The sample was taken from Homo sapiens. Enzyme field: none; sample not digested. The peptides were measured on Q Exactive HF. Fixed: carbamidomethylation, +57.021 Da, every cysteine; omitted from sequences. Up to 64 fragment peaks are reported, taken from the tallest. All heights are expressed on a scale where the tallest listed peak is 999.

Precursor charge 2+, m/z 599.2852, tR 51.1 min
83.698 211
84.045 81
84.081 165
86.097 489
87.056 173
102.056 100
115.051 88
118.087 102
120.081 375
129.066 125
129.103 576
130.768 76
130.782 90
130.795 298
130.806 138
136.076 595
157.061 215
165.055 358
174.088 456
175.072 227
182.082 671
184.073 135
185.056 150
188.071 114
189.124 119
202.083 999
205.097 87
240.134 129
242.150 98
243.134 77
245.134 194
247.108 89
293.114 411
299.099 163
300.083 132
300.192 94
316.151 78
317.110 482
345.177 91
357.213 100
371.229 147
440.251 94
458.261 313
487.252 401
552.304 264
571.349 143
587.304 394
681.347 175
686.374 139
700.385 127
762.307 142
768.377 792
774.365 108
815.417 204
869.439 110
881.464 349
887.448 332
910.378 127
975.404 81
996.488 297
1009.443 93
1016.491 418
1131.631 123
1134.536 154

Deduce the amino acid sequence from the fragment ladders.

The uncharged mass of the precursor at m/z 599.2852 (2+) is 1196.556 Da.

From the C-terminus, the y series, with water plus one proton (19.018) as its origin:
y1 182.082: +163.064 = Y
y? 552.304: +370.222 = a stretch that the mass alone does not identify
y? 681.347: +129.043 = E
y? 768.377: +87.030 = S
y? 881.464: +113.087 = L/I
y? 996.488: +115.024 = D
Difference between MH+ and the last y ion: 201.08 = a gap that fits N + S (order open)

Stepping through the b ions from the N-terminus, beginning from a proton (1.007):
b2 202.083: +201.076 = a gap that fits N + S (order open)
b3 317.110: +115.027 = D
b? 774.365: +457.255 = a stretch that the mass alone does not identify
b? 887.448: +113.083 = L/I
b? 1016.491: +129.043 = E
Gap between the last b ion and the whole peptide (MH+, less water): 163.06 = Y

Between the cleavages of b 774.365 and y 552.304, by the precursor mass: 128.10 = K

Partial sequence: [201.076]DLSEKLEY. Any L could be I.

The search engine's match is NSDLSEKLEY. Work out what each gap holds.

NS weighs 201.075, for the gap of 201.076.
The peptide's calculated mass is 1196.556 Da.

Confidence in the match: firm
Assigned peaks:
182.082	y1
552.304	y4
681.347	y5
768.377	y6
881.464	y7
996.488	y8
202.083	b2
317.110	b3
774.365	b7
887.448	b8
1016.491	b9
293.114	y2-H2O
184.073	b2-H2O
185.056	b2-NH3
299.099	b3-H2O
300.083	b3-NH3
869.439	b8-H2O
87.056	a1
174.088	a2
243.134	int LE
316.151	int SDL
345.177	int SEK
371.229	int EKL
458.261	int LSEK
84.045	imm. E-H2O
84.081	imm. K-NH3
86.097	imm. L/I
102.056	imm. E
136.076	imm. Y